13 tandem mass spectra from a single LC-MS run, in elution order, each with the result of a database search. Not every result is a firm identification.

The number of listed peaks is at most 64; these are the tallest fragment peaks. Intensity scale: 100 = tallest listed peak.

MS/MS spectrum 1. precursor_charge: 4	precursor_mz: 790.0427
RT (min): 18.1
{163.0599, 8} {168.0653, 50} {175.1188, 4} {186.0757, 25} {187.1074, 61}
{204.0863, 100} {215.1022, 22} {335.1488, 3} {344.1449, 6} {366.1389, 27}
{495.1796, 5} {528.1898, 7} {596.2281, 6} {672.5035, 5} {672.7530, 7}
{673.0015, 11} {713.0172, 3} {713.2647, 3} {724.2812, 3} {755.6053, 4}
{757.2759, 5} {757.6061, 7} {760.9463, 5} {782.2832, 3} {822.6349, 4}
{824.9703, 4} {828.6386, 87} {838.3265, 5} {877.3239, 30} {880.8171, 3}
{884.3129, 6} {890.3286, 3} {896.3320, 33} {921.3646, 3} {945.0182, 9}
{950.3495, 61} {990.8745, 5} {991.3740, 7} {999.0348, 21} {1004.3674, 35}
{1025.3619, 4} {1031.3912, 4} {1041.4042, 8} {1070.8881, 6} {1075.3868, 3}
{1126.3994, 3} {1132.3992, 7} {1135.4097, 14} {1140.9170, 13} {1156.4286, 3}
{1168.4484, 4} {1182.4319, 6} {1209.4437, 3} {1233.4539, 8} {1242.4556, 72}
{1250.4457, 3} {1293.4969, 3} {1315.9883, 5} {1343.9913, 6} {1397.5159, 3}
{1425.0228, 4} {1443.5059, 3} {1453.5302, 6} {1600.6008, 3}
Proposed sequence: DVEC(+57.02)GEGHFC(+57.02)HDN(+876.32)QTC(+57.02)C(+57.02)R (good)
Bond coverage: 10 of 17
Neutral mass: 3156.142 Da
Annotation: oxonium HexNAc-2H2O = 168.0653, y1 = 175.1188, oxonium HexNAc-H2O = 186.0757, a2 = 187.1074, oxonium HexNAc = 204.0863, b2 = 215.1022, y2 = 335.1488, b3 = 344.1449, oxonium HexHexNAc = 366.1389, y3 = 495.1796, oxonium Hex2HexNAc = 528.1898, y4 = 596.2281, Y2++++ = 672.5035, Y2++++ M+1 = 672.7530, Y2++++ M+2 = 673.0015, Y3++++ = 713.0172, Y3++++ M+1 = 713.2647, y5 = 724.2812, Y0+++ = 760.9463, Y1+++ = 828.6386, y6 = 838.3265, Y1+Fuc+++ = 877.3239, y14-NH3++ = 880.8171, b8 = 884.3129, Y2+++ = 896.3320, Y2+Fuc+++ = 945.0182, Y3+++ = 950.3495, Y4+++ = 1004.3674, y16-NH3++ = 1025.3619, b9 = 1031.3912, Y0++ = 1140.9170, Y1++ = 1242.4556, y9 = 1250.4457, Y2++ = 1343.9913, y10 = 1397.5159, Y3++ = 1425.0228, b12 = 1443.5059

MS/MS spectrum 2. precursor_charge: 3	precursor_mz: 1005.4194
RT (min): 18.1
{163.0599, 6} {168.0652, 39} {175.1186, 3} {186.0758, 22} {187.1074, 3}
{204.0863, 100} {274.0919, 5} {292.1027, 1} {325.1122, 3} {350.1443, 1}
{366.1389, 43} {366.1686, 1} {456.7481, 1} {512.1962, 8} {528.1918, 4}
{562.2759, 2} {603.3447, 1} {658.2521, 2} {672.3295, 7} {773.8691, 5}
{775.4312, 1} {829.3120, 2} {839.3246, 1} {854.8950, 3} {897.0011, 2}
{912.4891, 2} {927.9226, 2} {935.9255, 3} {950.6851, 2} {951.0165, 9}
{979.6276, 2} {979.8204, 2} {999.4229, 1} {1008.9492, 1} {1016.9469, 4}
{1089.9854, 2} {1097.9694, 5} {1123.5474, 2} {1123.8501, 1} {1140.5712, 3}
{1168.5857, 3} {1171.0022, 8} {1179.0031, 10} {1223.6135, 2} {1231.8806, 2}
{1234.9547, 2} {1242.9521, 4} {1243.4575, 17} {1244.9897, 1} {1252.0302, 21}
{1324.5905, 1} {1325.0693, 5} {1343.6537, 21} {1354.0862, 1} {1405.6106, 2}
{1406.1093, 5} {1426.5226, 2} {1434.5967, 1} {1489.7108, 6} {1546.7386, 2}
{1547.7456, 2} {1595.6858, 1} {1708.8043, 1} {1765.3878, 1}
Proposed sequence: NNHTASILDR with an N-glycan of about 1874 Da, composition not settled (good)
Neutral mass: 3013.236 Da
Annotation: oxonium HexNAc-2H2O = 168.0652, y1 = 175.1186, oxonium HexNAc-H2O = 186.0758, oxonium HexNAc = 204.0863, oxonium HexHexNAc = 366.1389, y8++ = 456.7481, oxonium HexHexNAcFuc = 512.1962, oxonium Hex2HexNAc = 528.1918, y5 = 603.3447, Y1++ = 672.3295, Y2++ = 773.8691, y7 = 775.4312, Y3++ = 854.8950, y8 = 912.4891, Y4++ = 935.9255, Y5++ = 1016.9469, Y0 = 1140.5712, Y1 = 1343.6537, Y1+Fuc = 1489.7108, Y2 = 1546.7386, Y2 M+1 = 1547.7456

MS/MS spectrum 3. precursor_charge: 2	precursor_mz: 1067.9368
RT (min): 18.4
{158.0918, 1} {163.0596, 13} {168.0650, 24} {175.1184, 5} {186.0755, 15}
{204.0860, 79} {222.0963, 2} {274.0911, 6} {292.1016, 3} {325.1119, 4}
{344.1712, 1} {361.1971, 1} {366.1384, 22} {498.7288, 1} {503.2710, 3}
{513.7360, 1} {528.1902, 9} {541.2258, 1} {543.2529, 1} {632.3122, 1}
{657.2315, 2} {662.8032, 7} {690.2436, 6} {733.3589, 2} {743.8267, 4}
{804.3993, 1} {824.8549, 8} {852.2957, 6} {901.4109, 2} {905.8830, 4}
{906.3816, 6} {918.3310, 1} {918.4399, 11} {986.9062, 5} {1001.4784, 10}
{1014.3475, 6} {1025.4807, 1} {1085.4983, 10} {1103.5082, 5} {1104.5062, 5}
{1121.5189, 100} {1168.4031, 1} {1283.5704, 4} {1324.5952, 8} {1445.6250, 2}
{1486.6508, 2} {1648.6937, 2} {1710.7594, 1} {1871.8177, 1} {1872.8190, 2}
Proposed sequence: NATEAAWR carrying about 1216 Da of N-glycan of unsettled composition (good)
Neutral mass: 2133.859 Da
Annotation: a2 = 158.0918, oxonium HexNAc-2H2O = 168.0650, y1 = 175.1184, oxonium HexNAc-H2O = 186.0755, oxonium HexNAc = 204.0860, y2-NH3 = 344.1712, y2 = 361.1971, oxonium HexHexNAc = 366.1384, y4 = 503.2710, oxonium Hex2HexNAc = 528.1902, b6-NH3 = 541.2258, y5 = 632.3122, Y2++ = 662.8032, y6 = 733.3589, Y3++ = 743.8267, y7 = 804.3993, Y4++ = 824.8549, Y5++ = 905.8830, Y5++ M+1 = 906.3816, Y0 = 918.4399, Y1 = 1121.5189, Y2 = 1324.5952, Y3 = 1486.6508, Y4 = 1648.6937

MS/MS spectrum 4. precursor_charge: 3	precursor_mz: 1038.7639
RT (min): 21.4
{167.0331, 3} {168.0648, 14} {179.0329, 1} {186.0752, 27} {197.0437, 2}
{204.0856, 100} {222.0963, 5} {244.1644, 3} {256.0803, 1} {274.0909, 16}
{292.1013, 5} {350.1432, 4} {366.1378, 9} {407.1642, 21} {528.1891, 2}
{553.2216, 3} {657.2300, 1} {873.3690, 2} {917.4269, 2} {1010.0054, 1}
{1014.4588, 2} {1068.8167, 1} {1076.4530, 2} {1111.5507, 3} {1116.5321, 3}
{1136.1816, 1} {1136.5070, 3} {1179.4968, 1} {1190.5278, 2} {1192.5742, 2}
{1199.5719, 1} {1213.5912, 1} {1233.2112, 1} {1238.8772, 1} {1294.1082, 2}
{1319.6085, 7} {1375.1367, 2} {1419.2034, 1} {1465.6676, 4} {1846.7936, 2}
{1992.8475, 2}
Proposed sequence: no peptide assigned
Neutral mass: 3113.270 Da

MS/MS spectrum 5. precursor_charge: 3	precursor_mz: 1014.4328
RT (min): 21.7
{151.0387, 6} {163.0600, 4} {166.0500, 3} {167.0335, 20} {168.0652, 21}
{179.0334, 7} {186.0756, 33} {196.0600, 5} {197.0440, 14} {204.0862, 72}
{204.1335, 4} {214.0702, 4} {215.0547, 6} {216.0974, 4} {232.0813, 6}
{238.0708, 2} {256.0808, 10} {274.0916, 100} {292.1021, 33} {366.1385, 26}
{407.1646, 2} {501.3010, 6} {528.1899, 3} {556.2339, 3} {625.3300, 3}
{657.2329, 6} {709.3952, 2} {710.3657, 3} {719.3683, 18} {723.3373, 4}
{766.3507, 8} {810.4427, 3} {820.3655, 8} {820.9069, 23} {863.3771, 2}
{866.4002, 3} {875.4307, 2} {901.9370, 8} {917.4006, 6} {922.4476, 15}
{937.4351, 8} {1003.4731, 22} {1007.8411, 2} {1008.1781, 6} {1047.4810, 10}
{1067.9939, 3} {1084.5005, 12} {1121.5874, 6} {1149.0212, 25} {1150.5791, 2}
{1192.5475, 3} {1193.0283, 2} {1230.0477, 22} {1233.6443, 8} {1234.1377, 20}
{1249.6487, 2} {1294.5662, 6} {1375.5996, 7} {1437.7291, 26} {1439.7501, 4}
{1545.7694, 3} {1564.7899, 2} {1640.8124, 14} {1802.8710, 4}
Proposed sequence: STGPEGVTHAPSLGK with O-linked sugar of composition HexNAc2Hex2NeuAc3 (+1603.551 Da) (unlocalised) (good)
Neutral mass: 3040.277 Da
Annotation: oxonium HexNAc-2H2O = 168.0652, oxonium HexNAc-H2O = 186.0756, oxonium HexNAc = 204.0862, y2 = 204.1335, oxonium NeuAc-H2O = 274.0916, oxonium NeuAc = 292.1021, oxonium HexHexNAc = 366.1385, y5 = 501.3010, oxonium Hex2HexNAc = 528.1899, y13++ = 625.3300, oxonium HexHexNAcNeuAc = 657.2329, y7 = 709.3952, Y0++ = 719.3683, y8 = 810.4427, Y1++ = 820.9069, b9 = 866.4002, b10 = 937.4351, y13 = 1249.6487, Y0 = 1437.7291, Y1 = 1640.8124

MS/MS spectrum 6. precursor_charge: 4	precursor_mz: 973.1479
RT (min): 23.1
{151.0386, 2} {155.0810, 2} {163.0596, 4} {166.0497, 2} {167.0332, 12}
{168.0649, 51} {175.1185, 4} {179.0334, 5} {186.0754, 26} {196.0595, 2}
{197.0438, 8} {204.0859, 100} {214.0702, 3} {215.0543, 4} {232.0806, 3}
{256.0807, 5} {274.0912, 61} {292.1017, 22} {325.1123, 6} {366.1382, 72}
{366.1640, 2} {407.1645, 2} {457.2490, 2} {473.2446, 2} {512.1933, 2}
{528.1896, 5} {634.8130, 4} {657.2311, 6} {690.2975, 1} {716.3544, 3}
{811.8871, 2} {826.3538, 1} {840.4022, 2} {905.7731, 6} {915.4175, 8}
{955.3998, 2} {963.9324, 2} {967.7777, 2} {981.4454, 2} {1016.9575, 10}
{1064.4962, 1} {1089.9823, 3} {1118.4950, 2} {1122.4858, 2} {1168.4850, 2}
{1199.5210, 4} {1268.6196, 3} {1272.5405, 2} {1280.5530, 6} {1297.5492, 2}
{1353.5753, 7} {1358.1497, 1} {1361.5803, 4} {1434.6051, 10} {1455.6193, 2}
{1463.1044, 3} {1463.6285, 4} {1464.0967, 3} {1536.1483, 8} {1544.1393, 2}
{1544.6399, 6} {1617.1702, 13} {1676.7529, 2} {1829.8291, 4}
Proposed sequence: unknown
Neutral mass: 3888.562 Da

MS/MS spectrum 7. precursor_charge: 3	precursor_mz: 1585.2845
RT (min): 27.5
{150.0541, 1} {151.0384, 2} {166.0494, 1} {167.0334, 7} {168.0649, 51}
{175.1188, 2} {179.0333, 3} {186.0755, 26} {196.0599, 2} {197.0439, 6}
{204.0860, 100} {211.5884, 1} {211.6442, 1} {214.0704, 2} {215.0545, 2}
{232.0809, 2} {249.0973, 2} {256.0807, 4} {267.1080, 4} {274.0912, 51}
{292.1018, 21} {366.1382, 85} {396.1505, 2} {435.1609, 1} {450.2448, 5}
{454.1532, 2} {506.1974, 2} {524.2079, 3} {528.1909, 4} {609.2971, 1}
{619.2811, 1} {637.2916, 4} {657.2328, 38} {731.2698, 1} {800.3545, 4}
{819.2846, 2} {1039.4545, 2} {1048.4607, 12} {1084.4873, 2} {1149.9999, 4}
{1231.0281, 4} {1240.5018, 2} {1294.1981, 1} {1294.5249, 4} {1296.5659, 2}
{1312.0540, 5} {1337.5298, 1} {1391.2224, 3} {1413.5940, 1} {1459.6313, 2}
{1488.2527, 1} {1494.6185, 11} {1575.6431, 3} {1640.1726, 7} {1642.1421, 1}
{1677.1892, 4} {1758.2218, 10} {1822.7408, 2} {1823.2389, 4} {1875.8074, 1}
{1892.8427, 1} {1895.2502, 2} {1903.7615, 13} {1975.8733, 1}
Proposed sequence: EHEGAIYPDN(+2861.00)TTDFQR (good)
Bond coverage: 7 of 15
Neutral mass: 4752.832 Da
Annotation: oxonium HexNAc-2H2O = 168.0649, y1 = 175.1188, oxonium HexNAc-H2O = 186.0755, oxonium HexNAc = 204.0860, b2-H2O = 249.0973, b2 = 267.1080, oxonium NeuAc-H2O = 274.0912, oxonium NeuAc = 292.1018, oxonium HexHexNAc = 366.1382, b3 = 396.1505, b4-H2O = 435.1609, y3 = 450.2448, b5-H2O = 506.1974, b5 = 524.2079, oxonium Hex2HexNAc = 528.1909, a6 = 609.2971, b6-H2O = 619.2811, b6 = 637.2916, oxonium HexHexNAcNeuAc = 657.2328, b7 = 800.3545, Y1++ = 1048.4607, Y2++ = 1149.9999, Y3++ = 1231.0281, Y4++ = 1312.0540, Y0 = 1892.8427

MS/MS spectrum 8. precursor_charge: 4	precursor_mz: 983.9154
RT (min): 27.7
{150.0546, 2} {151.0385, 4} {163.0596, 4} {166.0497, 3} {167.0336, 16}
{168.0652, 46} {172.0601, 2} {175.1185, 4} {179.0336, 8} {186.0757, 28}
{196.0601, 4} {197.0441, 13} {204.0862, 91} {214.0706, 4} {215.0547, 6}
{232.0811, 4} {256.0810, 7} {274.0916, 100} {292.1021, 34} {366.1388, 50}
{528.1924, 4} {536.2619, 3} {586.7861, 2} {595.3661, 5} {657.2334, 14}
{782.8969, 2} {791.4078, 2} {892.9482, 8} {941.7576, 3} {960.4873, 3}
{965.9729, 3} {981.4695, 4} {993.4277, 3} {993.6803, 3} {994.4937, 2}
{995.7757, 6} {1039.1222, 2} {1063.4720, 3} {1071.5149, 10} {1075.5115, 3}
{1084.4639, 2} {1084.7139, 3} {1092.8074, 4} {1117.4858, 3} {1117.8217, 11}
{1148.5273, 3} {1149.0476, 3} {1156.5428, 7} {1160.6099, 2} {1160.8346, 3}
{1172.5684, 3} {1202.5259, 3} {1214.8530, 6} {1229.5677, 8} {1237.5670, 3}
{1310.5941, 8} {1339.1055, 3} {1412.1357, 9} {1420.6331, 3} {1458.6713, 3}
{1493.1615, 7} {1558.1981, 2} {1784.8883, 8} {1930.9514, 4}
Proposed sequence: GLN(+2350.83)HSLSYDVALHR (good)
Bond coverage: 4 of 13
Neutral mass: 3931.632 Da
Annotation: oxonium HexNAc-2H2O = 168.0652, y1 = 175.1185, oxonium HexNAc-H2O = 186.0757, oxonium HexNAc = 204.0862, oxonium NeuAc-H2O = 274.0916, oxonium NeuAc = 292.1021, oxonium HexHexNAc = 366.1388, oxonium Hex2HexNAc = 528.1924, y5 = 595.3661, oxonium HexHexNAcNeuAc = 657.2334, Y0++ = 791.4078, Y1++ = 892.9482, y8 = 960.4873, Y1+Fuc++ = 965.9729, Y2++ = 994.4937, Y3++ = 1075.5115, Y4++ = 1156.5428, y10 = 1160.6099, Y5++ = 1237.5670, Y1 = 1784.8883, Y1+Fuc = 1930.9514

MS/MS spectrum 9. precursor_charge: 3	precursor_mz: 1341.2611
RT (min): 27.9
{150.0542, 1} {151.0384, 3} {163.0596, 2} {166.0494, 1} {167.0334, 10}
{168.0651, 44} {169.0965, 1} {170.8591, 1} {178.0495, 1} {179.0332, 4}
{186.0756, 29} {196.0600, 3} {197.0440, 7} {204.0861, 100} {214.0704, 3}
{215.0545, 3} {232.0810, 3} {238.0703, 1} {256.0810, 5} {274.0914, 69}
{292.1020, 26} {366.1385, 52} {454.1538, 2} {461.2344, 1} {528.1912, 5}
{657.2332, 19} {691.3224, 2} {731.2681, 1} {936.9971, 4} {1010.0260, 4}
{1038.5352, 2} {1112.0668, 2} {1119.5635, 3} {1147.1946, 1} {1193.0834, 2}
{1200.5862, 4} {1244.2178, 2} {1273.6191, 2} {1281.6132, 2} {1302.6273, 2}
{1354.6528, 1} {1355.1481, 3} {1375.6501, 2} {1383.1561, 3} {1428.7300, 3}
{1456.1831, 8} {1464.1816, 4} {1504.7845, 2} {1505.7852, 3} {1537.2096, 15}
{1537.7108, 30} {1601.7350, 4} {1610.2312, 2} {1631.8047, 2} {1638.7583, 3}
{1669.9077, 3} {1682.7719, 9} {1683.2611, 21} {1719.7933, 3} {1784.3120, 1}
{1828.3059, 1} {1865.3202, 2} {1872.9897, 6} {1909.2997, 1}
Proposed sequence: KIPAIN(+2350.83)QTITEANEK with an M+1 precursor (good)
Bond coverage: 3 of 14
Neutral mass: 4020.761 Da (M+1 peak)
Annotation: oxonium HexNAc-2H2O = 168.0651, PA internal = 169.0965, oxonium HexNAc-H2O = 186.0756, oxonium HexNAc = 204.0861, oxonium NeuAc-H2O = 274.0914, oxonium NeuAc = 292.1020, oxonium HexHexNAc = 366.1385, y4 = 461.2344, oxonium Hex2HexNAc = 528.1912, oxonium HexHexNAcNeuAc = 657.2332, y6 = 691.3224, Y1++ = 936.9971, Y1+Fuc++ = 1010.0260, Y2++ = 1038.5352, Y3++ = 1119.5635, Y4++ = 1200.5862, Y5++ = 1281.6132, y13 = 1428.7300, b14-H2O = 1505.7852, Y0 = 1669.9077, Y1 = 1872.9897

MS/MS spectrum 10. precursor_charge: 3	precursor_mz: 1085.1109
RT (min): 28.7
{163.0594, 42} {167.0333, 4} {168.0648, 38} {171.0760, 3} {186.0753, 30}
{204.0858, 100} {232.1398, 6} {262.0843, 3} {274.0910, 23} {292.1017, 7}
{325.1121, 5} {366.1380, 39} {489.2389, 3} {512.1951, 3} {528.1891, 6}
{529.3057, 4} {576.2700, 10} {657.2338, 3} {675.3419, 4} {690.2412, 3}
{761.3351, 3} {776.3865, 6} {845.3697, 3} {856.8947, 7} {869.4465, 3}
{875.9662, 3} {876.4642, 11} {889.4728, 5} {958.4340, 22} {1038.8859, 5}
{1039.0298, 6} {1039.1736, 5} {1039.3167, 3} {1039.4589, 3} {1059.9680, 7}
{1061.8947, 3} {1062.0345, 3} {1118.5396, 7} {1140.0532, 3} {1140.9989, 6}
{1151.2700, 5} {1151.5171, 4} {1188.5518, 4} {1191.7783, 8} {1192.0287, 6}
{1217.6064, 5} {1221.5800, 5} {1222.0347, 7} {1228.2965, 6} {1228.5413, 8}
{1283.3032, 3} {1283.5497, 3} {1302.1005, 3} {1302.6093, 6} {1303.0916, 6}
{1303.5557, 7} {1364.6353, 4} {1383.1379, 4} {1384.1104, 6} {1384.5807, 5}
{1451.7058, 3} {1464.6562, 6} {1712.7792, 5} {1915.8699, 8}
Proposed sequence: NM(+15.99)SFVNDLTVTQDGR, glycosylated (about 1541 Da of glycan, composition uncertain) (good)
Neutral mass: 3252.311 Da
Annotation: oxonium HexNAc-2H2O = 168.0648, oxonium HexNAc-H2O = 186.0753, oxonium HexNAc = 204.0858, y2 = 232.1398, b2 = 262.0843, oxonium HexHexNAc = 366.1380, oxonium Hex2HexNAc = 528.1891, y5 = 576.2700, y6 = 675.3419, y7 = 776.3865, Y0++ = 856.8947, y8 = 889.4728, Y1++ = 958.4340, Y2++ = 1059.9680, y10 = 1118.5396, Y3++ = 1140.9989, y11 = 1217.6064, Y4++ = 1222.0347, y13 = 1451.7058, Y0 = 1712.7792, Y1 = 1915.8699

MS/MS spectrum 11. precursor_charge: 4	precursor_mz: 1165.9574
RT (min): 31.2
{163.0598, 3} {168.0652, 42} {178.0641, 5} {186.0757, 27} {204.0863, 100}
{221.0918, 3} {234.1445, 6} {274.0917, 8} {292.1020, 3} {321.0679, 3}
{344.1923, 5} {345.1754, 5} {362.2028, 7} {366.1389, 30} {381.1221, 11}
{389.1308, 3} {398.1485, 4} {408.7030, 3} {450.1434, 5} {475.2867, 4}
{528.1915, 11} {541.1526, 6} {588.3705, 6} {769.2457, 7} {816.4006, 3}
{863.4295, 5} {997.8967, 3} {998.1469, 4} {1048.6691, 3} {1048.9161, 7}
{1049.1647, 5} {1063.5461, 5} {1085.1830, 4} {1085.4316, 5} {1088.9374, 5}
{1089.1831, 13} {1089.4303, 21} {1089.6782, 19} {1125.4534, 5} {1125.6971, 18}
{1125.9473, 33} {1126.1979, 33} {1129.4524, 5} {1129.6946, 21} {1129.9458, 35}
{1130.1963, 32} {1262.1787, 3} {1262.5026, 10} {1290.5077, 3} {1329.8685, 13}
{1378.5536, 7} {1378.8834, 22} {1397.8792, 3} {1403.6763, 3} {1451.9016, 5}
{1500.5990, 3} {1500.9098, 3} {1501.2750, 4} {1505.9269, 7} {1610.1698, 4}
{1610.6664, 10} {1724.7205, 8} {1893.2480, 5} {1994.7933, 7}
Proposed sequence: YGC(+57.02)C(+57.02)PMPNATC(+57.02)C(+57.02)SDHLHC(+57.02)C(+57.02)PQDTVC(+57.02)DLIQSK with an N-glycan of about 876 Da, composition not settled (good)
Neutral mass: 4659.800 Da
Annotation: oxonium HexNAc-2H2O = 168.0652, oxonium HexNAc-H2O = 186.0757, oxonium HexNAc = 204.0863, b2 = 221.0918, y2 = 234.1445, C(+57.02)C(+57.02) internal = 321.0679, y3-H2O = 344.1923, y3-NH3 = 345.1754, y3 = 362.2028, oxonium HexHexNAc = 366.1389, b3 = 381.1221, C(+57.02)PM internal = 389.1308, y4 = 475.2867, oxonium Hex2HexNAc = 528.1915, b4 = 541.1526, y5 = 588.3705, b6 = 769.2457, y7 = 863.4295, y9 = 1063.5461, Y3++++ = 1088.9374, Y3++++ M+1 = 1089.1831, Y3++++ M+2 = 1089.4303, Y3++++ M+3 = 1089.6782, Y1+++ = 1329.8685, Y1+Fuc+++ = 1378.5536, Y1+Fuc+++ M+1 = 1378.8834, y12 = 1403.6763

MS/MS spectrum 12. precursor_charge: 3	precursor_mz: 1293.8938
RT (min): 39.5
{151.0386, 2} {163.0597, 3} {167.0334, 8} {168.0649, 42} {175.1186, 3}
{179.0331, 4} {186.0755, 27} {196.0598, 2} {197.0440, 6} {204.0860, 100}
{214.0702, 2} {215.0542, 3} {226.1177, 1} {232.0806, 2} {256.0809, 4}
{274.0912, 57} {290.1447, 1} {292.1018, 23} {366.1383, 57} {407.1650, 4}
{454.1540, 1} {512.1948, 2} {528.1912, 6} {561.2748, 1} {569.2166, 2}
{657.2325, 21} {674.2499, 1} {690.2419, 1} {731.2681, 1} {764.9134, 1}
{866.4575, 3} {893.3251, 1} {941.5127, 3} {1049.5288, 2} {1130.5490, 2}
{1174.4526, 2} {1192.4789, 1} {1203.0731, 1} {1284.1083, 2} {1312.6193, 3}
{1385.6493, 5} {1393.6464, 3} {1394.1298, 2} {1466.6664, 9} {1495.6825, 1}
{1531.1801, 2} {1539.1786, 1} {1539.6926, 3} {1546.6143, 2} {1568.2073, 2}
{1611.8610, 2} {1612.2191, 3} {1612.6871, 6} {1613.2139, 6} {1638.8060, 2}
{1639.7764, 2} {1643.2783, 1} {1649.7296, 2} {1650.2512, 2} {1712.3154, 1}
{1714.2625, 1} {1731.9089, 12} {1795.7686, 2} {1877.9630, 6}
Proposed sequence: none found
Neutral mass: 3878.660 Da

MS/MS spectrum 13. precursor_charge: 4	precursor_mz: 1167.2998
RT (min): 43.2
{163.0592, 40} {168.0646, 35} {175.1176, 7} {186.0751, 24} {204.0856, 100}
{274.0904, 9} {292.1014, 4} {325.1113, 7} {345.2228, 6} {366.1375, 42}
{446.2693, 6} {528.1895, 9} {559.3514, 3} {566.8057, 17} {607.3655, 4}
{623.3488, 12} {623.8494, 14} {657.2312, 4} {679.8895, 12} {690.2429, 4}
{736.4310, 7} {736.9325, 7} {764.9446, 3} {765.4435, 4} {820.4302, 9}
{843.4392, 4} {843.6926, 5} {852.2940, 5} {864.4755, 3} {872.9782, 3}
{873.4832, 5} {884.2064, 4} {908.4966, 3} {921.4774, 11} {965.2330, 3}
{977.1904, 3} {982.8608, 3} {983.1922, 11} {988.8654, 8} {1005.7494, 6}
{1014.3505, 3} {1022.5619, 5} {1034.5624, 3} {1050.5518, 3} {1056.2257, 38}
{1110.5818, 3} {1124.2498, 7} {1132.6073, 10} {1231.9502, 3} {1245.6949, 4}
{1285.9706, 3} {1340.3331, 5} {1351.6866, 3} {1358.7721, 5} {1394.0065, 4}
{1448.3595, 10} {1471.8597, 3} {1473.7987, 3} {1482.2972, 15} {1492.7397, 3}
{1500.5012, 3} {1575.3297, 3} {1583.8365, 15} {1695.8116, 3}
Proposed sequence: LSLHRPALEDLLLGSEANLTC(+57.02)TLTGLR plus an N-glycan near 1703 Da; its composition is open (good)
Neutral mass: 4665.170 Da
Annotation: oxonium HexNAc-2H2O = 168.0646, y1 = 175.1176, oxonium HexNAc-H2O = 186.0751, oxonium HexNAc = 204.0856, y3 = 345.2228, oxonium HexHexNAc = 366.1375, y4 = 446.2693, oxonium Hex2HexNAc = 528.1895, y5 = 559.3514, b10++ = 566.8057, b5 = 607.3655, b11++ = 623.3488, b11++ M+1 = 623.8494, b12++ = 679.8895, b13++ = 736.4310, b13++ M+1 = 736.9325, b14++ = 764.9446, b14++ M+1 = 765.4435, y7 = 820.4302, b16++ = 872.9782, b16++ M+1 = 873.4832, b17++ = 908.4966, y8 = 921.4774, y9 = 1034.5624, Y1+++ = 1056.2257, b10 = 1132.6073, Y4+++ = 1231.9502, b11 = 1245.6949, Y5+++ = 1285.9706, b12 = 1358.7721, b13 = 1471.8597, Y0++ = 1482.2972, y14 = 1492.7397, Y1++ = 1583.8365

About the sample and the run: Protease used: trypsin. Fragmentation mode: HCD.